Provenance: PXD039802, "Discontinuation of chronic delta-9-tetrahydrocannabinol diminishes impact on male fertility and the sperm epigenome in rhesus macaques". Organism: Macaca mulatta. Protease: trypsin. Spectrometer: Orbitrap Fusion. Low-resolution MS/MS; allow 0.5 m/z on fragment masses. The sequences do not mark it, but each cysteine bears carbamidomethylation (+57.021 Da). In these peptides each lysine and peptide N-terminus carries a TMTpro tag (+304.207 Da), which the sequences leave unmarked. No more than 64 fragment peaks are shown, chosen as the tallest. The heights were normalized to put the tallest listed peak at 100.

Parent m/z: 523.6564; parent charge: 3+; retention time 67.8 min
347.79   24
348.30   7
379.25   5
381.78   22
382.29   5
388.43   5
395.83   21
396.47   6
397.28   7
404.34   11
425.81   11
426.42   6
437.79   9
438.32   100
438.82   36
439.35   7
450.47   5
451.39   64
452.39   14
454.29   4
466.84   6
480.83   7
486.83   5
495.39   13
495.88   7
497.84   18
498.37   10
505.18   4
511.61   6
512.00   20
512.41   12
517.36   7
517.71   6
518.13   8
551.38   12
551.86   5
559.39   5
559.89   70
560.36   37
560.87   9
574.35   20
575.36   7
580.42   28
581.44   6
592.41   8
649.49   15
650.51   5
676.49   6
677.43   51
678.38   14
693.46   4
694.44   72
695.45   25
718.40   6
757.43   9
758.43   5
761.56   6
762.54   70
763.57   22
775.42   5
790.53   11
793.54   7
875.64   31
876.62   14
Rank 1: SSIGLINEK - secure, 99%
Modified residues: only the fixed ones
Chemical formula: C57[13C]14H123N13[15N]4O21
Precursor error: +2.7 ppm
Intensity explained: 67%
Bonds covered: 6 of 8
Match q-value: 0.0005
Neutral mass: 1567.947 Da
Order not shown by the fragments: S1-I3
Assignments: 451.39 y1 +K, 580.42 y2 +E, 694.44 y3 +N, 347.79 y3^2+, 404.34 y4^2+ +I, 592.41 b3 +SSI, 649.49 b4 +G, 762.54 b5 +L, 381.78 b5^2+, 875.64 b6 +I, 438.32 b6^2+, 495.39 b7^2+ +N, 559.89 b8^2+ +E, 676.49 y3-18, 677.43 y3-17, 790.53 y4-17, 574.35 b3-18, 452.39 y1 iso1, 575.36 b3-18 iso1, 581.44 y2 iso1, 650.51 b4 iso1, 678.38 y3-17 iso1, 695.45 y3 iso1, 763.57 b5 iso1, 876.62 b6 iso1